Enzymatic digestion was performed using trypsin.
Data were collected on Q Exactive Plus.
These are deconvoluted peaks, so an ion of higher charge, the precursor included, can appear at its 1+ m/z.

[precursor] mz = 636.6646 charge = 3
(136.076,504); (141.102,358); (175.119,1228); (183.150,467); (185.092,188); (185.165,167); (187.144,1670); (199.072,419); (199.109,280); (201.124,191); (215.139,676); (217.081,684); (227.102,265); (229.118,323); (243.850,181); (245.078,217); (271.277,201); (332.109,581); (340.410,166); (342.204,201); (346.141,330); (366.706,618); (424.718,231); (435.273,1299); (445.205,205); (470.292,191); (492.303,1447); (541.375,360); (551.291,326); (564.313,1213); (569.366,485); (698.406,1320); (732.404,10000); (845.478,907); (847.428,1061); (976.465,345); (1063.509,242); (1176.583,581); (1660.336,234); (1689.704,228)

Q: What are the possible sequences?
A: {"KVELVEFSEDPAEFIR": "99%"}

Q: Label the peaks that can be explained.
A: 175.119 [y_1]; 199.072 [internal SE-H2O]; 201.124 [internal VE-CO]; 217.081 [internal SE]; 229.118 [internal VE]; 245.078 [internal ED]; 332.109 [internal SED]; 342.204 [internal VEL]; 366.706 [y_6^2]; 435.273 [y_3]; 445.205 [internal PAEF]; 470.292 [b_4]; 541.375 [a_5]; 564.313 [y_4]; 569.366 [b_5]; 698.406 [b_6]; 732.404 [y_6]; 845.478 [b_7]; 847.428 [y_7]; 976.465 [y_8]; 1063.509 [y_9]; 1176.583 [b_10]

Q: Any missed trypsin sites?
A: Missed cleavage count: 1; located after K1.

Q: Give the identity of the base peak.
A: The identity of the m/z 732.404 peak is y_6: the last 6 residues (PAEFIR), charge 1+.

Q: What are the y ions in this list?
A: y1, y3, y4, y6, y7, y8 and y9.